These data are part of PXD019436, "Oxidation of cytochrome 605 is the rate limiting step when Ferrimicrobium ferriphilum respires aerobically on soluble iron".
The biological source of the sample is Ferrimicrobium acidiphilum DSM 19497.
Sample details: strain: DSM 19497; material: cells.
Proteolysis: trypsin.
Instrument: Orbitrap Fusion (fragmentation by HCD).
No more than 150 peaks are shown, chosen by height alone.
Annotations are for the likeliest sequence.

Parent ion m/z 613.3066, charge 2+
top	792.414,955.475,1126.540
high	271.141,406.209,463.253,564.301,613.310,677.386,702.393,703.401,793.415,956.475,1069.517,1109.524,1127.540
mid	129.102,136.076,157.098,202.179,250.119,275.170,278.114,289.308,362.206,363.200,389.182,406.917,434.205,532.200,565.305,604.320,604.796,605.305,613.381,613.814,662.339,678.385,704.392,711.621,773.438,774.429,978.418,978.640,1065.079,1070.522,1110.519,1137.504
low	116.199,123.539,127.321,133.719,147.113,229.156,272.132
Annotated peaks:
147.113 → y1
275.170 → y3
362.206 → y4
463.253 → y5
564.301 → y6
677.386 → y7
792.414 → y8
955.475 → y9
1069.517 → y10
1126.540 → y11
157.098 → b2
271.141 → b3
434.205 → b4
1109.524 → y11-NH3
532.200 → b5-NH3
129.102 → a2
406.209 → a4
604.796 → prec-NH3++
613.310 → prec++
250.119 → NY-CO internal
278.114 → NY internal
136.076 → immonium Y
565.305 → y6 M+1
613.814 → prec++ M+1
678.385 → y7 M+1
793.415 → y8 M+1
956.475 → y9 M+1
1070.522 → y10 M+1
1110.519 → y11-NH3 M+1
1127.540 → y11 M+1
Matches:
  VGNYDLTTSGAK, firm, 99%
Modifications: none
Theoretical neutral mass: 1224.5986 Da
Precursor error: +0.0 ppm
Matched intensity: 81%
Bonds covered: 10 of 11
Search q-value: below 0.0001
From protein: Bacterial extracellular solute-binding protein (FEAC_02050, A0A0D8FX36)
Location: 208-219
Protein's organism: Ferrimicrobium acidiphilum
Measured neutral mass: 1224.599 Da